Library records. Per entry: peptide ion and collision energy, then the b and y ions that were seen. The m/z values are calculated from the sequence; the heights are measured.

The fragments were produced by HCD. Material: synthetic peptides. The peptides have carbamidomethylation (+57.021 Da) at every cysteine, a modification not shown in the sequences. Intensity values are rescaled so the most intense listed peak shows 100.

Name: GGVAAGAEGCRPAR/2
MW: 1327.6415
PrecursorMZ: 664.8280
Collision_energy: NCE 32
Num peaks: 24
175.1190 67 y1
214.1186 76 b3
285.1557 60 b4
343.2088 100 y3
356.1928 37 b5
413.2143 14 b6
423.2060 5 y7++
458.7245 11 y8++
484.2514 15 b7
487.2353 26 y9++
522.7538 36 y10++
542.2537 5 b12++
558.2723 52 y11++
607.8066 18 y12++
613.2940 28 b8
636.3173 12 y13++
716.3621 65 y6
845.4047 11 y7
916.4418 8 y8
973.4632 30 y9
986.4473 63 b11
1044.5004 26 y10
1115.5375 10 y11
1154.5371 41 b13

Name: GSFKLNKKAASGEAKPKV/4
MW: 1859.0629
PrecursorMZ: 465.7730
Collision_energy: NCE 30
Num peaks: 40
118.0863 32 y1
145.0608 20 b2
246.1812 12 y2
271.6867 59 y5++
343.2340 100 y3
362.5486 17 y11+++
364.7187 5 y7++
405.2469 5 y12+++
408.2347 24 y8++
420.2242 5 b4
440.2420 5 b13+++
443.2613 15 y13+++
443.7533 27 y9++
452.2742 49 b8++
471.3289 17 y4
479.2718 41 y10++
480.9559 27 y14+++
487.7927 17 b9++
523.3113 20 b10++
523.6543 49 y15+++
533.3082 20 b5
538.9703 5 b16+++
542.3661 29 y5
543.3193 27 y11++
566.8273 15 b11++
572.6771 59 y16+++
581.6686 76 b17+++
595.3380 24 b12++
607.3668 5 y12++
647.3511 12 b6
659.8593 51 b13++
664.3882 7 y13++
671.4086 15 y6
695.3779 20 b14++
720.9303 10 y14++
728.4301 10 y7
759.4254 17 b15++
775.4461 10 b7
815.4622 15 y8
886.4993 5 y9

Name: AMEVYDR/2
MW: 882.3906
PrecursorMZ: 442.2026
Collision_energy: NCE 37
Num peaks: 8
175.1190 100 y1
203.0849 26 b2
290.1459 14 y2
332.1275 5 b3
453.2092 42 y3
552.2776 55 y4
681.3203 76 y5
812.3607 5 y6

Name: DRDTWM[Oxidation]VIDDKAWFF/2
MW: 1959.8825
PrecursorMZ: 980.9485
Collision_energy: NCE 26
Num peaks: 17
313.1547 17 y2
499.2340 17 y3
674.2892 17 b5
698.3661 8 y5
731.8352 67 b12++
813.3930 25 y6
821.3246 17 b6
824.8749 100 b13++
898.4091 67 b14++
920.3931 33 b7
923.4351 25 y14++
928.4199 17 y7
1033.4772 58 b8
1148.5040 33 b9
1263.5310 25 b10
1391.6260 8 b11
1462.6631 17 b12

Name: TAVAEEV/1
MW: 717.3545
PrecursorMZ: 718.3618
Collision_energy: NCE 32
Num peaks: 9
118.0863 19 y1
173.0921 92 b2
247.1288 24 y2
272.1605 100 b3
343.1976 42 b4
376.1714 9 y3
447.2086 11 y4
472.2402 26 b5
601.2828 13 b6

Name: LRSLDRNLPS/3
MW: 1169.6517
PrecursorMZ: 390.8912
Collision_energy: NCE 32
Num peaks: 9
203.1026 16 y2
270.1924 2 b2
357.2245 5 b3
371.2219 30 b6++
428.2434 100 b7++
484.7854 19 b8++
585.3355 7 b5
586.3307 2 y5
855.4796 2 b7